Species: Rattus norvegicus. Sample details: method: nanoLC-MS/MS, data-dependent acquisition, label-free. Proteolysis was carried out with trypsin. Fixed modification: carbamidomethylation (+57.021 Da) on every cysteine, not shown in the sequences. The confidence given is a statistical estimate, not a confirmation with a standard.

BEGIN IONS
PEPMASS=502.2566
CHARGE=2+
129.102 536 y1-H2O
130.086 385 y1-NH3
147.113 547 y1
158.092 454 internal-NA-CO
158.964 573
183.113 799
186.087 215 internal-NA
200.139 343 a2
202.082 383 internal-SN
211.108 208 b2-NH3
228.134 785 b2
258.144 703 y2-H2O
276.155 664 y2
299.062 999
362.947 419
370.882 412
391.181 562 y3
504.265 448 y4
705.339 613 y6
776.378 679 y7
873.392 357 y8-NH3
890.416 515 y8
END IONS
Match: INASNLDEK
Chance of being right: 99%
Molecular formula: C41H70N12O17; Precursor error: +0.5 ppm; Matched intensity: 72%; Bonds covered: 7 of 8; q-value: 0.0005; From protein: Isopentenyl-diphosphate Delta-isomerase 1 (Idi1, O35760); Taxon: Rattus norvegicus; Specificity: one end was not made by the enzyme; Stretches of unproven order: S4-N5